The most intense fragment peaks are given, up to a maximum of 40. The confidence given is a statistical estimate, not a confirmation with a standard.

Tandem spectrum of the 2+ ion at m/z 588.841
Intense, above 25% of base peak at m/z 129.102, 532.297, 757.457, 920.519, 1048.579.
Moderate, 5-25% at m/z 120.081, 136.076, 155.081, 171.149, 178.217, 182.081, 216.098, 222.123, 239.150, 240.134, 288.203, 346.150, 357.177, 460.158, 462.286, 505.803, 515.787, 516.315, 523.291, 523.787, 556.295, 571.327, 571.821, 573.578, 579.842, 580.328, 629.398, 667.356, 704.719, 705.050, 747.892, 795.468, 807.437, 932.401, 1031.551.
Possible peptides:
1. KQYQIVERI	near certain, 99%
Modified residues: none; Formula: C53H89N15O15; Calculated monoisotopic mass: 1175.6663 Da; Explained intensity: 47%; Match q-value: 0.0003; Measured neutral mass: 1175.667 Da
Peak annotations: 920.519 y7; 1048.579 y8; 757.457 y6; 580.328 precursor-NH3^2; 240.134 b2-NH3; 629.398 y5; 136.076 Y immonium; 239.150 b2-H2O; 516.315 y4; 1031.551 y8-NH3; 515.787 y8-H2O^2; 523.291 b8^2; 288.203 y2

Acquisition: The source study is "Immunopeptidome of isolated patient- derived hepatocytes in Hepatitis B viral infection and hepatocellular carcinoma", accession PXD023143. The sample comes from Homo sapiens. The workflow contained no protease digestion step. Run on Orbitrap Fusion Lumos, fragmented with HCD.